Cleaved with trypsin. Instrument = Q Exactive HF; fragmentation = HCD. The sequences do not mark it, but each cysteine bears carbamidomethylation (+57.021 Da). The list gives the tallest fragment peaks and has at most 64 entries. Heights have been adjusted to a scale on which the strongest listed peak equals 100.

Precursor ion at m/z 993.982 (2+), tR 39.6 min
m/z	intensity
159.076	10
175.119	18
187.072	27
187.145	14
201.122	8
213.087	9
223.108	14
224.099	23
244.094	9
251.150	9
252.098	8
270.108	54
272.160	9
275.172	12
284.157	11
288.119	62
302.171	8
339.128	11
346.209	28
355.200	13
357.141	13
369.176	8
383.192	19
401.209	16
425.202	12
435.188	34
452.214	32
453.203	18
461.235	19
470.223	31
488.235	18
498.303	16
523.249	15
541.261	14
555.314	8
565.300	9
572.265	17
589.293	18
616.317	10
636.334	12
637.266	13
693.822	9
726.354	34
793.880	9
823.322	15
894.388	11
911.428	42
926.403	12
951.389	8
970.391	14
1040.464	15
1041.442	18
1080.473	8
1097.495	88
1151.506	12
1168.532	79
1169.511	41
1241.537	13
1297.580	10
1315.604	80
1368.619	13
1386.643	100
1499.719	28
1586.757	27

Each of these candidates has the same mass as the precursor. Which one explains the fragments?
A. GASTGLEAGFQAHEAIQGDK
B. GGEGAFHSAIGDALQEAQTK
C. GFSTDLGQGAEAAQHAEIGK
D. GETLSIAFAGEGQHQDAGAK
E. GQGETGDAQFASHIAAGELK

GETLSIAFAGEGQHQDAGAK, labeled D. b and y ions matched: 0 for A, 1 for B, 0 for C, 18 for D and 1 for E.

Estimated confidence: very strong
Peak assignments: 1386.643 y_14 | 1097.495 y_11 | 1315.604 y_13 | 1168.532 y_12 | 288.119 b_3 | 270.108 b_3-H2O | 911.428 y_9 | 726.354 y_7 | 470.223 b_5-H2O | 346.209 y_4 | 1499.719 y_15 | 1586.757 y_16 | 187.072 b_2 | 461.235 y_5 | 383.192 b_4-H2O | 589.293 y_6 | 488.235 b_5 | 572.265 y_6-NH3 | 1040.464 y_10 | 1368.619 y_14-H2O | 275.172 y_3 | 1151.506 y_12-NH3 | 1297.580 y_13-H2O | 159.076 a_2 | 272.160 internal-SIA | 793.880 y_16(2+) | 244.094 internal-QD | 693.822 y_14(2+) | 302.171 internal-TLS | 201.122 y_2-NH3 | 1080.473 y_11-NH3